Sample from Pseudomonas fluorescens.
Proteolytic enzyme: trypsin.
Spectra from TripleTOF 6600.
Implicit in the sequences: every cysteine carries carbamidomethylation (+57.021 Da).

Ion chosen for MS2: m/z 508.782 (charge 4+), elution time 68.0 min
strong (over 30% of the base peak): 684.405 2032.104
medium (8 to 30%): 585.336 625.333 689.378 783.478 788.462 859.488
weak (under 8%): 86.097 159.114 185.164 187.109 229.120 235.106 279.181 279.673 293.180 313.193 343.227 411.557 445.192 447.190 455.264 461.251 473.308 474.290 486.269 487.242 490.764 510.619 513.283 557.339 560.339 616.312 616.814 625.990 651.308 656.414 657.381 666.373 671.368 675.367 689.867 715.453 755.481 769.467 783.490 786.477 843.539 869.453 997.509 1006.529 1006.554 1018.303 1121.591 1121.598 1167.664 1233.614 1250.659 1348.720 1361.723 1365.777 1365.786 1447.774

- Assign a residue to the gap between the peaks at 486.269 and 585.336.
  Subtraction gives 99.067, which matches the residue mass of valine (V) (99.068).

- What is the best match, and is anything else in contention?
  1. TDRLVVVQDFAVESPKTK [high]

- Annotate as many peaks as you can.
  {"473.308": "y4+", "560.339": "y5+ +S", "689.378": "y6+ +E", "788.462": "y7+ +V", "859.488": "y8+ +A", "1006.554": "y9+ +F", "1121.591": "y10+ +D", "625.333": "y11++ +Q", "1348.720": "y12+ +V", "1447.774": "y13+ +V", "486.269": "b4+", "585.336": "b5+ +V", "684.405": "b6+ +V", "783.478": "b7+ +V", "671.368": "y6-H2O+", "616.312": "y11-H2O++", "616.814": "y11-NH3++", "557.339": "a5+", "656.414": "a6+", "755.481": "a7+", "2032.104": "parent+", "229.120": "int. VE", "86.097": "immonium L/I"}